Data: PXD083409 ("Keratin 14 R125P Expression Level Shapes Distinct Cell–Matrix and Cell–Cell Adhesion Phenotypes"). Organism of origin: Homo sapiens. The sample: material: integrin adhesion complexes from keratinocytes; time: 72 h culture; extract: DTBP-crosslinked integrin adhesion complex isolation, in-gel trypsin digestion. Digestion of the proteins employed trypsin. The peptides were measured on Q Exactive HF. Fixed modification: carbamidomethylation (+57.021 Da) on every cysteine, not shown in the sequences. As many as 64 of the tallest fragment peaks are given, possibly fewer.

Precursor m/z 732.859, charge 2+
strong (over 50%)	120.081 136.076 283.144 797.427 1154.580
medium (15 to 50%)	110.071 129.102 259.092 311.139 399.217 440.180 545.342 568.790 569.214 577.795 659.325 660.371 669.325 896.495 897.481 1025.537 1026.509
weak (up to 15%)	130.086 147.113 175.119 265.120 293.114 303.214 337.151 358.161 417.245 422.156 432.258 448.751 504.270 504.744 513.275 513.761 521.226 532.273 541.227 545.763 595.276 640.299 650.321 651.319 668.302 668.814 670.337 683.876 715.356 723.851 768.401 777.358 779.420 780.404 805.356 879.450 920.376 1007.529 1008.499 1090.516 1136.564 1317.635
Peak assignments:
immonium H	110.071
immonium F	120.081
y1-H2O	129.102
y1-NH3	130.086
immonium Y	136.076
y1	147.113
int(EE)	259.092
int(YE-CO)	265.120
a2	283.144
int(YE)	293.114
y2	303.214
b2	311.139
int(EEV)	358.161
y6 2+	399.217
int(YEE)	422.156
y3	432.258
b3	440.180
y7 2+	448.751
y8-H2O 2+	504.270
y8 2+	513.275
int(YEEV)	521.226
y4	545.342
y9-H2O 2+	568.790
y9 2+	577.795
y10-H2O 2+	650.321
y10 2+	659.325
y5	660.371
prec-H2O 2+	723.851
a6	777.358
y6-H2O	779.420
y6-NH3	780.404
y6	797.427
b6	805.356
y7	896.495
b7	920.376
y8-H2O	1007.529
y8	1025.537
y9-H2O	1136.564
y9	1154.580
y10	1317.635
Interpretation: FYEEVHDLERK
Estimated probability: 0.99
Also possible: -
Formula: C66H97N17O21
Matched intensity: 79%
Residues whose order the peaks leave open: none